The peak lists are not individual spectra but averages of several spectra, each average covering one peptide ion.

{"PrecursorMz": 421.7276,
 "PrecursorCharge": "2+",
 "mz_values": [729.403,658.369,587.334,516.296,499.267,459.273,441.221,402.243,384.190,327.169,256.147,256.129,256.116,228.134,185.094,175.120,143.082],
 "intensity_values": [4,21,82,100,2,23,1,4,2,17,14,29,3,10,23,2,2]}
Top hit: [Acetyl]-AAAAGGGAVR
Match probability: 99%
PTMs: acetylation on the N-terminus
Chemical formula: C34H59N13O12
Bond coverage: 7 of 9
Order taken from the database: G7-V9
Peak identities:
y1+	175.120
y4+	402.243
y5+	459.273
y6+	516.296
y7+	587.334
y8+	658.369
y9+	729.403
b2+	185.094
b3+	256.129
b4+	327.169
b5+	384.190
b6+	441.221
y6-NH3+	499.267
a3+	228.134
internal AA	143.082

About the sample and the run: Organism of origin: Zea mays. Fragmentation used: CID.